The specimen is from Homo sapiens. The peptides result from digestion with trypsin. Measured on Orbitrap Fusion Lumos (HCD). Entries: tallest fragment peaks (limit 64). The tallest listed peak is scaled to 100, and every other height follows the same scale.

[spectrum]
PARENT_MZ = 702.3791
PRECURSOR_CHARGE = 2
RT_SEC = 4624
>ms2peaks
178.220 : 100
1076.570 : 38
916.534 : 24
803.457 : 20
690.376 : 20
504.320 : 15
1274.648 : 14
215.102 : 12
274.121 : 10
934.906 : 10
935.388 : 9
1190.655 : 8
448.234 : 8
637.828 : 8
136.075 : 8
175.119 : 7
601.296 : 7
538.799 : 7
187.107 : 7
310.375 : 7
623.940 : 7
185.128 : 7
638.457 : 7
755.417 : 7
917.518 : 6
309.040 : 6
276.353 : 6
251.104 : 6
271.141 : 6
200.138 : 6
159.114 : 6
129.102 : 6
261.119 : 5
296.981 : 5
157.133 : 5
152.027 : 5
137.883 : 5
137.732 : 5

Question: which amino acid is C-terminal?
R = arginine.

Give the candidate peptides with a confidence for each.
* DVIC(+57.02)LIK(+114.04)C(+57.02)LR, probability 0.99

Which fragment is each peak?
y1 = 175.119 | a2 = 187.107 | b2 = 215.102 | y3 = 448.234 | b5 = 601.296 | y4 = 690.376 | y5 = 803.457 | y6 = 916.534 | y7 = 1076.570

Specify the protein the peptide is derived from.
Nuclear pore complex protein Nup160 (NUP160, Q12769), residues 602 to 611.

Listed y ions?
y1, y3, y4, y5, y6 and y7.